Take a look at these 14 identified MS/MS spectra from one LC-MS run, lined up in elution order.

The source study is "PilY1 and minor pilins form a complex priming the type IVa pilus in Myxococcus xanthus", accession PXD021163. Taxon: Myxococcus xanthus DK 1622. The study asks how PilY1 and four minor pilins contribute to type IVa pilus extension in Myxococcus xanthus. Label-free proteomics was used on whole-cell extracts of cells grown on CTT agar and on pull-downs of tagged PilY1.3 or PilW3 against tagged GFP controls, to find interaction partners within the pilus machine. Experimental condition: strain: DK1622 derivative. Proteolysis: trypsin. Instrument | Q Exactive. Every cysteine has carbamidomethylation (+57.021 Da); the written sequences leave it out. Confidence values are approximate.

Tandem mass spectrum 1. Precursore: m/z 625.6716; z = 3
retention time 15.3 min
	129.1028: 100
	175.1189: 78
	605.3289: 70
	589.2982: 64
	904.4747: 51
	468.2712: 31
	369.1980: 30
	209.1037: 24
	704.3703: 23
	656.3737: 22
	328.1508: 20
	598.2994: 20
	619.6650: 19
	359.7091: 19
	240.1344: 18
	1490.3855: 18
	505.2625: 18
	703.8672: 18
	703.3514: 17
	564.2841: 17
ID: RILSGEEKNEIHVHGR selected as M+1 [0.85]; else RILSGEEKN[Deamidated]EIHVHGR [0.05]
Theoretical neutral mass: 1872.9918 Da; Share of listed intensity explained: 46%; Cleavages seen: 6 of 15; Protein's organism: Myxococcus xanthus
Peak labels for the leading candidate:
y1 175.1189
y6^2+ 359.7091
y3 369.1980
y4 468.2712
y5 605.3289
p-NH3^3+ 619.6650
b6 656.3737
b12^2+ 703.8672
b12^2+ isotope 704.3703

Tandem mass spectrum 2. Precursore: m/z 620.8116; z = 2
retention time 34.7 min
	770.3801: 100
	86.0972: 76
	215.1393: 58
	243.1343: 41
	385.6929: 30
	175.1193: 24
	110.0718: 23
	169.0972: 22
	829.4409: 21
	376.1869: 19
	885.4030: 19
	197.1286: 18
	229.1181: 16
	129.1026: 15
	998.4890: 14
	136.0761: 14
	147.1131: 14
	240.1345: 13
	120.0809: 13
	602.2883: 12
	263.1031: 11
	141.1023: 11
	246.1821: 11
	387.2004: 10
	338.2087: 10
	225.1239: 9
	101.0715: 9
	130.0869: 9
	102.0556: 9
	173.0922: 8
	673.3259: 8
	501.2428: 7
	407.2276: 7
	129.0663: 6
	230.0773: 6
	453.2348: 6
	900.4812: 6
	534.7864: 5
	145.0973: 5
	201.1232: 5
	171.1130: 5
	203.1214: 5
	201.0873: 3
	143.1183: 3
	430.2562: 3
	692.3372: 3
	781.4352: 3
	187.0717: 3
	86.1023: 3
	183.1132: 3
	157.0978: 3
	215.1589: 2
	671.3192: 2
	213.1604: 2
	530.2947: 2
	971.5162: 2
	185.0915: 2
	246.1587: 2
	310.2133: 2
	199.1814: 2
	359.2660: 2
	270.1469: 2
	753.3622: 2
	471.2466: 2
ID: ELLDPATNPN[Deamidated]R [0.98]
Theoretical neutral mass: 1239.6095 Da; Share of listed intensity explained: 65%; Cleavages seen: 8 of 10; Protein's organism: Myxococcus xanthus
Peak labels:
Imm-L/I 86.0972
a1 102.0556
internal-PA-CO 141.1023
internal-AT-CO 145.0973
internal-PA 169.0972
internal-AT 173.0922
y1 175.1193
internal-LD-CO 201.1232
a2 215.1393
b2-H2O 225.1239
internal-LD 229.1181
b2 243.1343
internal-PAT 270.1469
b3-H2O 338.2087
y7^2+ 385.6929
y3 387.2004
b4-H2O 453.2348
b4 471.2466
y4 501.2428
y5 602.2883
y6 673.3259
y7-NH3 753.3622
y7 770.3801
y8 885.4030
y9 998.4890

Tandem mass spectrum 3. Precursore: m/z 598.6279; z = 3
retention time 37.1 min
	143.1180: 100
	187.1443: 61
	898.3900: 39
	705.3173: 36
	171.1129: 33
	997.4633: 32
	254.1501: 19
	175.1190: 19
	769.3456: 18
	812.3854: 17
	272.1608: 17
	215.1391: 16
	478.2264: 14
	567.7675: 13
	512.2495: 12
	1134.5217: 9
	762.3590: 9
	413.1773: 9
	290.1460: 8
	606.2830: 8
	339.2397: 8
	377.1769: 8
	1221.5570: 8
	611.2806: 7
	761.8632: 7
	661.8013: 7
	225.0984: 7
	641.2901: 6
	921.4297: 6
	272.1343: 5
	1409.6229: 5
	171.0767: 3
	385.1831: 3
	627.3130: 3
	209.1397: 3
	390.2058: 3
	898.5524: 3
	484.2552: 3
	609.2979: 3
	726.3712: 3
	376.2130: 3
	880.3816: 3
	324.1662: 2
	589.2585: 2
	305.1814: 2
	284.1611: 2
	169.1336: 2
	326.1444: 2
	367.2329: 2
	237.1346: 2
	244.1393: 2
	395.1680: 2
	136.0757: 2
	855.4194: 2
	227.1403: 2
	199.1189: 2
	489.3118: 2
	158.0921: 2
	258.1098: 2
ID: GITISTSHVEYQTSN[Deamidated]R [0.99]
Theoretical neutral mass: 1792.8592 Da; Share of listed intensity explained: 89%; Cleavages seen: 14 of 15
Peak labels:
Imm-Y 136.0757
a2 143.1180
y1-NH3 158.0921
b2 171.1129
y1 175.1190
internal-IT-CO 187.1443
internal-HV-CO 209.1397
internal-IT 215.1391
internal-SH 225.0984
internal-HV 237.1346
b3-H2O 254.1501
y2-H2O 272.1343
b3 272.1608
y2 290.1460
internal-SHV 324.1662
internal-TSH 326.1444
b4-H2O 367.2329
y3 377.1769
y6^2+ 385.1831
b8-H2O^2+ 390.2058
internal-STSH 413.1773
y4 478.2264
y9^2+ 567.7675
y5-NH3 589.2585
y5 606.2830
y10^2+ 611.2806
y11^2+ 661.8013
y12^2+ 705.3173
y13^2+ 761.8632
y13^2+ isotope 762.3590
y6 769.3456
y14^2+ 812.3854
y7-H2O 880.3816
y7 898.3900
y8 997.4633
y9 1134.5217
y10 1221.5570
y12 1409.6229

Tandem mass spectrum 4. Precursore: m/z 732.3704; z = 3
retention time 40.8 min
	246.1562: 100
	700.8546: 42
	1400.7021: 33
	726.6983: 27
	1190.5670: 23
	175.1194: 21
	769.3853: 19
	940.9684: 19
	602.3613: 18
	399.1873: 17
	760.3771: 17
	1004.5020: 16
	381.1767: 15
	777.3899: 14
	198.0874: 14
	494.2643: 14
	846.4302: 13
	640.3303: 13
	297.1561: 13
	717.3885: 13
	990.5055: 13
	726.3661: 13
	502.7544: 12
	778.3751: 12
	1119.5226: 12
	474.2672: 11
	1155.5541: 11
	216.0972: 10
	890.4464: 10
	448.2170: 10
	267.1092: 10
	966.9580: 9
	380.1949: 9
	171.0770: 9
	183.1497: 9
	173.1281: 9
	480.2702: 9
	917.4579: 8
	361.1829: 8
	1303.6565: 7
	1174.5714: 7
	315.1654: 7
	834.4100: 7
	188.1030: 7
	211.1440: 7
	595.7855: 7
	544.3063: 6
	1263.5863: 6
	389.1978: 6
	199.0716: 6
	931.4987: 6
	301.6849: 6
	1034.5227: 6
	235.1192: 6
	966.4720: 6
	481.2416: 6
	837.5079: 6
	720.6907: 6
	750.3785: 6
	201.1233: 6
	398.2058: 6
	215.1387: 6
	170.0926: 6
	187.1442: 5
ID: QSVTLEHPIADSAEDKLDAR [0.99]
Theoretical neutral mass: 2194.0866 Da; Share of listed intensity explained: 86%; Cleavages seen: 16 of 19; Protein's organism: Myxococcus xanthus
Peak labels:
internal-VT-CO 173.1281
y1 175.1194
internal-PI-CO 183.1497
internal-TL-CO 187.1442
a2 188.1030
b2-H2O 198.0874
b2-NH3 199.0716
internal-VT 201.1233
internal-PI 211.1440
internal-TL 215.1387
b2 216.0972
internal-HP 235.1192
y2 246.1562
internal-EH 267.1092
b3-H2O 297.1561
y5^2+ 301.6849
b3 315.1654
y3 361.1829
internal-LEH 380.1949
b7-H2O^2+ 389.1978
b7^2+ 398.2058
b4-NH3 399.1873
y4 474.2672
internal-TLEH 481.2416
b9-H2O^2+ 494.2643
y9^2+ 502.7544
y11^2+ 595.7855
y5 602.3613
b6-H2O 640.3303
y13^2+ 700.8546
y6 717.3885
p-H2O^3+ 726.3661
p-NH3^3+ 726.6983
y14-H2O^2+ 760.3771
y14^2+ 769.3853
b7-H2O 777.3899
b7-NH3 778.3751
y7 846.4302
y16^2+ 890.4464
y17^2+ 940.9684
b18-H2O^2+ 966.4720
b18-NH3^2+ 966.9580
y18^2+ 990.5055
y9 1004.5020
y10 1119.5226
b11-NH3 1174.5714
y11 1190.5670
y12 1303.6565
y13 1400.7021

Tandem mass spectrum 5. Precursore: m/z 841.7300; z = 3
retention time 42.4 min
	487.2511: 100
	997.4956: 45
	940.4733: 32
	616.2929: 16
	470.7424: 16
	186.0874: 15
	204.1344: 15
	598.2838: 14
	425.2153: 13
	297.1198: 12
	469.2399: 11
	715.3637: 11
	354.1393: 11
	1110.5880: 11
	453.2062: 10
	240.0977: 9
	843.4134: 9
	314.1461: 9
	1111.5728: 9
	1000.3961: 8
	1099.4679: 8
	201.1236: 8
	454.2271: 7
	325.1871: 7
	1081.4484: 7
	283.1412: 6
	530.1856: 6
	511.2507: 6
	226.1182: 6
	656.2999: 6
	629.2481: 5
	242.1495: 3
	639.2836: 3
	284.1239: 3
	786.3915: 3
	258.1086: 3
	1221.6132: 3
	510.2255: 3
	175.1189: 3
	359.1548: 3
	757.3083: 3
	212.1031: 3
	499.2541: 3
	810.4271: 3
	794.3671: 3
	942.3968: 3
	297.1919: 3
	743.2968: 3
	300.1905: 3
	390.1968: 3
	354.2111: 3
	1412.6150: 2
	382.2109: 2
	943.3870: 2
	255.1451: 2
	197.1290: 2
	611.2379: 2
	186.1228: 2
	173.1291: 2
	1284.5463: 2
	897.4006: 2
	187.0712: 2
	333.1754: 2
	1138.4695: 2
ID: EQGGVGQGDGDVGQQLGPGAVEPGEGK selected as M+1 [0.99]
Theoretical neutral mass: 2521.1681 Da; Share of listed intensity explained: 82%; Cleavages seen: 16 of 26; Protein's organism: Myxococcus xanthus
Peak labels:
internal-QG 186.0874
y2-H2O 186.1228
internal-GE 187.0712
y2 204.1344
internal-GPG 212.1031
internal-PGA 226.1182
b2-H2O 240.0977
internal-QL 242.1495
b2 258.1086
internal-GPGA 283.1412
internal-EPG 284.1239
b3-H2O 297.1198
internal-GQQ 314.1461
internal-LGPG 325.1871
y3 333.1754
b4-H2O 354.1393
y4 390.1968
b5-H2O 453.2062
internal-PGAVE 454.2271
y5-H2O 469.2399
y10^2+ 470.7424
y5 487.2511
y11^2+ 499.2541
b6-H2O 510.2255
y6-H2O 598.2838
y6 616.2929
b7 656.2999
y7 715.3637
y8 786.3915
y9 843.4134
y10 940.4733
y11 997.4956
b11 1000.3961
b12-H2O 1081.4484
b12 1099.4679
y12 1110.5880
b13-H2O 1138.4695
y13-NH3 1221.6132
b14 1284.5463
b15 1412.6150

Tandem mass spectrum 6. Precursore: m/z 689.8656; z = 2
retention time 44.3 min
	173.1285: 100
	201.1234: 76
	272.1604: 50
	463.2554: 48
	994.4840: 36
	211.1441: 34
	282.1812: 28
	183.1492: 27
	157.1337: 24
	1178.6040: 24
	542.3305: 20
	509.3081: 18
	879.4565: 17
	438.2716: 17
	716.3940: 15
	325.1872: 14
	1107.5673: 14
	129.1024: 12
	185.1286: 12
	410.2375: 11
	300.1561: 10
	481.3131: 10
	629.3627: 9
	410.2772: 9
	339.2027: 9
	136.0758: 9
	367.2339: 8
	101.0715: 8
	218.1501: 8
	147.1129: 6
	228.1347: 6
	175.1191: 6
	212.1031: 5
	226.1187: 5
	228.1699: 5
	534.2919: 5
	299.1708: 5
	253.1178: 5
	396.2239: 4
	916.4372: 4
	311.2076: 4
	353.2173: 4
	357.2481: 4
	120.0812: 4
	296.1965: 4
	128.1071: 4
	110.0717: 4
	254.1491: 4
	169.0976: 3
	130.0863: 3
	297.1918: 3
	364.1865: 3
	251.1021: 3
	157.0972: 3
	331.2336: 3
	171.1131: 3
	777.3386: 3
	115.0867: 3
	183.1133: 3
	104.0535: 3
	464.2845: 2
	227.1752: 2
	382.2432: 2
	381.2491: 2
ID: TVAIDYSSPNIAK [0.99]
Theoretical neutral mass: 1377.7140 Da; Share of listed intensity explained: 63%; Cleavages seen: 10 of 12; Protein's organism: Myxococcus xanthus
Peak labels:
y1-H2O 129.1024
y1-NH3 130.0863
Imm-Y 136.0758
y1 147.1129
internal-AI-CO 157.1337
internal-VA 171.1131
a2 173.1285
b2-H2O 183.1133
internal-AI 185.1286
b2 201.1234
internal-PN 212.1031
y2 218.1501
internal-NI 228.1347
internal-YS 251.1021
b3-H2O 254.1491
b3 272.1604
internal-NIA 299.1708
internal-AID 300.1561
internal-PNI 325.1872
y3 331.2336
b4-H2O 367.2339
internal-PNIA 396.2239
y5 542.3305
y6 629.3627
y7 716.3940
y8 879.4565
b9-H2O 916.4372
y9 994.4840
y10 1107.5673
y11 1178.6040

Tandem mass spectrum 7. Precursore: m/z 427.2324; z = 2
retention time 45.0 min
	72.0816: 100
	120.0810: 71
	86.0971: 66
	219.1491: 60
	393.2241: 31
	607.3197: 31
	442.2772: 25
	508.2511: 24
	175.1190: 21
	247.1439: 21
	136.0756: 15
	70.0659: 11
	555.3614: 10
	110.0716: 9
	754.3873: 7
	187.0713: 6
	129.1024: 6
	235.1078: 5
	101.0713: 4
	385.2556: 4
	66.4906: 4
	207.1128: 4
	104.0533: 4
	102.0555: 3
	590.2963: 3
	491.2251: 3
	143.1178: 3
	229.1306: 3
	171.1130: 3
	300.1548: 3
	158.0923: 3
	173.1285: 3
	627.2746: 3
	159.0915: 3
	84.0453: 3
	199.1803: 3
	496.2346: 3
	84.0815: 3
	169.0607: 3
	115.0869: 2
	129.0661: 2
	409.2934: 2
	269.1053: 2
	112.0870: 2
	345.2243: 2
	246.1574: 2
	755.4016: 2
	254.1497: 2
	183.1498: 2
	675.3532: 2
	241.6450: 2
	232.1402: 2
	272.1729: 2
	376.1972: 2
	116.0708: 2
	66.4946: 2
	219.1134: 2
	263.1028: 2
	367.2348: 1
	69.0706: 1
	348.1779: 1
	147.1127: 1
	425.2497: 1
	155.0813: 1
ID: VFVN[Deamidated]FAR [0.99]
Theoretical neutral mass: 852.4494 Da; Share of listed intensity explained: 62%; Cleavages seen: 6 of 6
Peak labels:
Imm-V 72.0816
Imm-R-NH3 112.0870
Imm-F 120.0810
y1-NH3 158.0923
y1 175.1190
internal-FA 219.1134
a2 219.1491
b2-H2O 229.1306
internal-N[Deamidated]F-CO 235.1078
y2 246.1574
b2 247.1439
internal-N[Deamidated]F 263.1028
y3-NH3 376.1972
y3 393.2241
y4-NH3 491.2251
y4 508.2511
b5-H2O 590.2963
y5 607.3197
y6 754.3873

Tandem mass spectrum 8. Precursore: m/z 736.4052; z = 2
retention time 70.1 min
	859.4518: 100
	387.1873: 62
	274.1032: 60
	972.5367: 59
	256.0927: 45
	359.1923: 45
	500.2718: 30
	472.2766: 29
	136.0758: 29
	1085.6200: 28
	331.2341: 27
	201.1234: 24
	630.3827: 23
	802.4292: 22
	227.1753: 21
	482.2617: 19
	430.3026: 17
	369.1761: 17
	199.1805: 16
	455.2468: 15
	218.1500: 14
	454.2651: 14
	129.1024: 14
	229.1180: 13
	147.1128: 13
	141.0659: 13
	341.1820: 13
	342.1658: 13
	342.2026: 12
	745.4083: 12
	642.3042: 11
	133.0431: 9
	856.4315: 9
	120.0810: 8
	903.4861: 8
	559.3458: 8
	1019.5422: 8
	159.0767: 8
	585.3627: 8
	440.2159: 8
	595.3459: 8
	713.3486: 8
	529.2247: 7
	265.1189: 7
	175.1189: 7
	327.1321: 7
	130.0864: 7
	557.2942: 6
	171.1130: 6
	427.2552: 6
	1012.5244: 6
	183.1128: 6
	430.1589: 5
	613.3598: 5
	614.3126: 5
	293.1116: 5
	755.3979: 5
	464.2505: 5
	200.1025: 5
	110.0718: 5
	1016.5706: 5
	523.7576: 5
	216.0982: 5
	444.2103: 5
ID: GTDILLGGN[Deamidated]AEVLAK [0.99]
Theoretical neutral mass: 1470.7930 Da; Share of listed intensity explained: 75%; Cleavages seen: 13 of 14; Protein's organism: Myxococcus xanthus
Peak labels:
y1-H2O 129.1024
y1-NH3 130.0864
b2-H2O 141.0659
y1 147.1128
b2 159.0767
internal-LG 171.1130
internal-IL-CO 199.1805
y2-NH3 201.1234
y2 218.1500
internal-IL 227.1753
internal-DI 229.1180
b3-H2O 256.0927
b3 274.1032
y3 331.2341
internal-DIL 342.2026
a4 359.1923
b4-H2O 369.1761
b4 387.1873
y4 430.3026
a5 472.2766
b5-H2O 482.2617
b5 500.2718
y5 559.3458
a6 585.3627
b6-H2O 595.3459
b6 613.3598
y6 630.3827
y7 745.4083
y8 802.4292
y9 859.4518
y10 972.5367
y11 1085.6200

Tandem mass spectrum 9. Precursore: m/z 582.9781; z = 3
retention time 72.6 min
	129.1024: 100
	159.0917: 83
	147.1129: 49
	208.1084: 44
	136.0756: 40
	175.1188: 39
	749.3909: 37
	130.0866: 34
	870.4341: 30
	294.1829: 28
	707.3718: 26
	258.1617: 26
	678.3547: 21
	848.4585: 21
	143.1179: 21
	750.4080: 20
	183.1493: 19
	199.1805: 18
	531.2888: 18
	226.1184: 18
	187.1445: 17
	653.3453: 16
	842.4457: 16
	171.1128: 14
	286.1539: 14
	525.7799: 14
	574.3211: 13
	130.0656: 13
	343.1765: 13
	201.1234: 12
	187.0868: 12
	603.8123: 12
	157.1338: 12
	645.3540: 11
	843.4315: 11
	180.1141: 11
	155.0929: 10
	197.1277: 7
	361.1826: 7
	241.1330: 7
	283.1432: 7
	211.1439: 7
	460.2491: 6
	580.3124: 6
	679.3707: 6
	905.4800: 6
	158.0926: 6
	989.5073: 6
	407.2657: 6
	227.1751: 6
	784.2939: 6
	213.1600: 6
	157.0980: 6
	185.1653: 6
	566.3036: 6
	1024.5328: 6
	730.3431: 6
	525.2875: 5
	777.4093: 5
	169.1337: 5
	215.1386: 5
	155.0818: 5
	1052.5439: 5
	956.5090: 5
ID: GVWVVN[Deamidated]DKVAFAVGER [0.90]
Theoretical neutral mass: 1745.9101 Da; Share of listed intensity explained: 38%; Cleavages seen: 11 of 15; Protein's organism: Myxococcus xanthus
Peak labels:
a2 129.1024
b2 157.0980
y1-NH3 158.0926
Imm-W 159.0917
y1 175.1188
y2-H2O 286.1539
b3 343.1765
y3 361.1826
y4 460.2491
y5 531.2888
y11^2+ 603.8123
y12^2+ 653.3453
y6 678.3547
y7 749.3909
y8 848.4585
b10-NH3 1052.5439

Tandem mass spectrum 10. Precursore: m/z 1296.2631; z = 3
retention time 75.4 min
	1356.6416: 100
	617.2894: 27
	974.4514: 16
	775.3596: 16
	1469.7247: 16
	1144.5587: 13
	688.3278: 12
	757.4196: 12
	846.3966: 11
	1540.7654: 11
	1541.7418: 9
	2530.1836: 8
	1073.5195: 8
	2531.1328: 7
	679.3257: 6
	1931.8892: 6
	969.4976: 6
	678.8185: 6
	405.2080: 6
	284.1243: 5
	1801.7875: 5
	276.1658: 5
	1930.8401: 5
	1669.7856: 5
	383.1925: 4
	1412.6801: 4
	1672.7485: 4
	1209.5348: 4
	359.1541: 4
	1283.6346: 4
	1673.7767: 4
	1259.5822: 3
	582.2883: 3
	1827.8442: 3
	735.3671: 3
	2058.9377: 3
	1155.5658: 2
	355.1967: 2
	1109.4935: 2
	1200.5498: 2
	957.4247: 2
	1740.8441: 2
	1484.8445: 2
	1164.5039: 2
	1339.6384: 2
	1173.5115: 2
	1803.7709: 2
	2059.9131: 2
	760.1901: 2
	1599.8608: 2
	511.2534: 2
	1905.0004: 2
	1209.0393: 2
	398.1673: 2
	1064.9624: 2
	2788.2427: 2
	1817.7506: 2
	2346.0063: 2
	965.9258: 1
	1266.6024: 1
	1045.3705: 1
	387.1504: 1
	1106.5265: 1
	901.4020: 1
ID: LTAESVRPDWGAEEMEEQSAEALPDAVQASAPDETR selected as M+1 [0.98]
Theoretical neutral mass: 3884.7647 Da; Share of listed intensity explained: 90%; Cleavages seen: 25 of 35; Protein's organism: Myxococcus xanthus
Peak labels:
y2 276.1658
internal-PDA 284.1243
internal-SAEA 359.1541
internal-PDAV 383.1925
internal-EEQ 387.1504
y3 405.2080
internal-PDAVQ 511.2534
internal-PDAVQA 582.2883
y5 617.2894
y13^2+ 678.8185
y13^2+ isotope 679.3257
y6 688.3278
y14^2+ 735.3671
b7 757.4196
y7 775.3596
y8 846.3966
b16^2+ 901.4020
y9-NH3 957.4247
b17^2+ 965.9258
b9 969.4976
y9 974.4514
b19-NH3^2+ 1064.9624
y10 1073.5195
y11 1144.5587
b10 1155.5658
b21-H2O^2+ 1164.5039
b21^2+ 1173.5115
b22^2+ 1209.0393
b22^2+ isotope 1209.5348
y12 1259.5822
b12-NH3 1266.6024
b12 1283.6346
y13-NH3 1339.6384
y13 1356.6416
b13 1412.6801
y14 1469.7247
y15 1540.7654
b14 1541.7418
y16 1669.7856
b15 1672.7485
y17 1740.8441
b16 1801.7875
y18 1827.8442
b17 1930.8401
b18 2058.9377
b21 2346.0063
b23 2530.1836

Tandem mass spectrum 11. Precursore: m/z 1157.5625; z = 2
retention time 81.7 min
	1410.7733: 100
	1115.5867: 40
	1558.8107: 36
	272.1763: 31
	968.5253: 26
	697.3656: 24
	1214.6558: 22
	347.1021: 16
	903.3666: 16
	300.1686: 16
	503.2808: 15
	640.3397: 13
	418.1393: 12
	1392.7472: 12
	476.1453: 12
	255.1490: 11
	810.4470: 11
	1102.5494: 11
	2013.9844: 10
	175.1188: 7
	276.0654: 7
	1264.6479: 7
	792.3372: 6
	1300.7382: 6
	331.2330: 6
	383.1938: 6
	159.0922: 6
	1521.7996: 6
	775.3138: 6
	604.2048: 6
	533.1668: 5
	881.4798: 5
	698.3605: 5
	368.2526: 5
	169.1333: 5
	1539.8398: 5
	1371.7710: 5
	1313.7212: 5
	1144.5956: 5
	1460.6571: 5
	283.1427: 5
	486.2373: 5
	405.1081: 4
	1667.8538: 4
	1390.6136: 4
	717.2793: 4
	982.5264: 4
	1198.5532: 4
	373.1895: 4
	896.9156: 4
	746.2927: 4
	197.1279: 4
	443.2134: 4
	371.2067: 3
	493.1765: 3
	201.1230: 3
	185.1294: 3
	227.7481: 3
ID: WLADCEQPVVFSALGHGDLAK selected as M+1 [0.90]
Theoretical neutral mass: 2312.1260 Da; Share of listed intensity explained: 74%; Cleavages seen: 16 of 20; Protein's organism: Myxococcus xanthus
Peak labels:
Imm-W 159.0922
internal-PV-CO 169.1333
internal-LA 185.1294
internal-PV 197.1279
y2-NH3 201.1230
a2 272.1763
internal-DC 276.0654
b2 300.1686
y3 331.2330
internal-ADC 347.1021
b3 371.2067
internal-DCE 405.1081
internal-CEQ 418.1393
internal-ADCE 476.1453
b4 486.2373
y5 503.2808
internal-DCEQ 533.1668
y6 640.3397
y7 697.3656
b6 775.3138
y8 810.4470
y9 881.4798
b16-H2O^2+ 896.9156
b7 903.3666
y10 968.5253
y11 1115.5867
b10 1198.5532
y12 1214.6558
y13 1313.7212
y14-H2O 1392.7472
y14 1410.7733
y15-NH3 1521.7996
y16 1667.8538
y19 2013.9844

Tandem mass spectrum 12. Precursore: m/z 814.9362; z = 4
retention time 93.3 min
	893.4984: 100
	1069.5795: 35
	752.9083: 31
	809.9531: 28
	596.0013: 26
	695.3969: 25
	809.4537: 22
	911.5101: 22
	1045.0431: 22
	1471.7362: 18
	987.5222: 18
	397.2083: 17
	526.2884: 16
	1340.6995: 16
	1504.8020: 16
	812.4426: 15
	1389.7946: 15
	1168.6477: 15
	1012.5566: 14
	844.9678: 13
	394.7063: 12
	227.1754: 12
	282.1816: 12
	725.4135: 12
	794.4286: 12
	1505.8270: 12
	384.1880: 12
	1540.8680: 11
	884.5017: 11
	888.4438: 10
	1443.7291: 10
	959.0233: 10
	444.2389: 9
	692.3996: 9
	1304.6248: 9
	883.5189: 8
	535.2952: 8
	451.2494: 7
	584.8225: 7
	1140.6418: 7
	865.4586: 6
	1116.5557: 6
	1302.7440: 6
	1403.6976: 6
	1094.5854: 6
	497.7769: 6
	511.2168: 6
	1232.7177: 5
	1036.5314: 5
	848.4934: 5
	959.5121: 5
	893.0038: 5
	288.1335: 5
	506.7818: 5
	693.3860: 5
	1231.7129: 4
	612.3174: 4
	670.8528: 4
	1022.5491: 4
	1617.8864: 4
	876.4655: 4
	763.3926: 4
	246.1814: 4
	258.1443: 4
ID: TWRPALSVTGVDGMPALN[Deamidated]SAGNVLRPFTTVK [0.99]
Theoretical neutral mass: 3255.7074 Da; Share of listed intensity explained: 81%; Cleavages seen: 21 of 30; Protein's organism: Myxococcus xanthus
Peak labels:
y2 246.1814
internal-VTG 258.1443
internal-PAL 282.1816
b2 288.1335
internal-PALN[Deamidated] 397.2083
b3 444.2389
b9-H2O^2+ 497.7769
b9^2+ 506.7818
b10-H2O^2+ 526.2884
b10^2+ 535.2952
b11^2+ 584.8225
y17^3+ 596.0013
b5 612.3174
b13^2+ 670.8528
y6 692.3996
y13^2+ 695.3969
b6 725.4135
y14^2+ 752.9083
b7-H2O 794.4286
y15^2+ 809.4537
y15^2+ isotope 809.9531
b7 812.4426
y16^2+ 844.9678
y7 848.4934
a8 883.5189
y17-H2O^2+ 884.5017
y17^2+ 893.4984
b8 911.5101
y18^2+ 959.0233
y19^2+ 987.5222
b9 1012.5566
y20-NH3^2+ 1036.5314
y20^2+ 1045.0431
b10 1069.5795
y21^2+ 1094.5854
b11 1168.6477
y11 1231.7129
y11 isotope 1232.7177
y12 1302.7440
b13 1340.6995
y13 1389.7946
b14 1471.7362
y14 1504.8020
y15 1617.8864

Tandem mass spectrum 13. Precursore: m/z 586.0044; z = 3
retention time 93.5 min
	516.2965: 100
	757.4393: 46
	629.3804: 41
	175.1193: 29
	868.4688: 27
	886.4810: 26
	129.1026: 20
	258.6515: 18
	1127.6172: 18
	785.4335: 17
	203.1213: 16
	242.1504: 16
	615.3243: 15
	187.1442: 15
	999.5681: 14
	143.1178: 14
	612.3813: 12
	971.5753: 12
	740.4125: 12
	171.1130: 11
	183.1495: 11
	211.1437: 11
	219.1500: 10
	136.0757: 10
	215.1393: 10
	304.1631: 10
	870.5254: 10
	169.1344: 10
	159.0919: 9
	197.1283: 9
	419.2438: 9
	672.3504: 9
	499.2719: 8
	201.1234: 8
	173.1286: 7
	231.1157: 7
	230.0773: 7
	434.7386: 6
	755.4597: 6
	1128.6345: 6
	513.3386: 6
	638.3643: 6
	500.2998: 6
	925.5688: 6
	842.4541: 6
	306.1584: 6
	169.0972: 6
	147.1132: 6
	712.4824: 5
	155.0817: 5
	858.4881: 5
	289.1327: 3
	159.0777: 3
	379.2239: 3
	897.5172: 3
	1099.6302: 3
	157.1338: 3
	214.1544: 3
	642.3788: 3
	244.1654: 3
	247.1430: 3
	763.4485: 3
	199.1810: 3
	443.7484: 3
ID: MVLRN[Deamidated]GITLQLPLMR [0.98]
Theoretical neutral mass: 1754.9899 Da; Share of listed intensity explained: 76%; Cleavages seen: 12 of 14; Protein's organism: Myxococcus xanthus
Peak labels:
internal-GI-CO 143.1178
internal-GI 171.1130
y1 175.1193
internal-LP-CO 183.1495
internal-IT-CO 187.1442
internal-IT-H2O 197.1283
a2 203.1213
internal-LP 211.1437
internal-LQ-CO 214.1544
internal-IT 215.1393
b2 231.1157
internal-LQ 242.1504
y4^2+ 258.6515
y2-NH3 289.1327
y2 306.1584
y6^2+ 379.2239
y3 419.2438
b8-H2O^2+ 434.7386
b8^2+ 443.7484
y4-NH3 499.2719
b4 500.2998
y4 516.2965
b5 615.3243
y5 629.3804
b6 672.3504
y6-NH3 740.4125
y6 757.4393
y13^2+ 763.4485
b7 785.4335
a8 858.4881
b8-H2O 868.4688
y7 870.5254
b8 886.4810
y8 971.5753
b9 999.5681
a10 1099.6302
b10 1127.6172

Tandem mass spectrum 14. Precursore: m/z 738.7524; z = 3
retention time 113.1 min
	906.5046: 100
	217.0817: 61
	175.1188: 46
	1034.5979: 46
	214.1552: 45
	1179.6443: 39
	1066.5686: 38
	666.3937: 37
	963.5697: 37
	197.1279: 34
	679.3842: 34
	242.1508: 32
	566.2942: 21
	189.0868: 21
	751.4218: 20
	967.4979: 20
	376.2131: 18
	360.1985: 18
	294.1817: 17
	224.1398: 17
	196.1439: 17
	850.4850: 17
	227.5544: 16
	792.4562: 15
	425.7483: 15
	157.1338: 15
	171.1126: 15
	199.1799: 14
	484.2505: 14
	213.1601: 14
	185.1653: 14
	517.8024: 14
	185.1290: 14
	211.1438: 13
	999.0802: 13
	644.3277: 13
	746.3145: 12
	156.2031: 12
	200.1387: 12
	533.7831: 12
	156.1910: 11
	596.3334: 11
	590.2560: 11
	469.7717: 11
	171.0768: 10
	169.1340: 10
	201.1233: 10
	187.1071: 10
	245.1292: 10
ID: TDPQRLQQVLKNLLSNAFK selected as M+1 [0.99]
Theoretical neutral mass: 2212.2328 Da; Share of listed intensity explained: 59%; Cleavages seen: 9 of 18; Protein's organism: Myxococcus xanthus
Peak labels:
internal-VL-CO 185.1653
a2 189.0868
internal-LS 201.1233
internal-VL 213.1601
internal-LQ-CO 214.1552
b2 217.0817
internal-LQ 242.1508
y2 294.1817
b8^2+ 484.2505
y9^2+ 517.8024
b9^2+ 533.7831
y5 566.2942
y17^3+ 666.3937
y6 679.3842
internal-PQRLQQ 751.4218
y7 792.4562
y8 906.5046
b8 967.4979
y17^2+ 999.0802
y9 1034.5979
b9 1066.5686
b10 1179.6443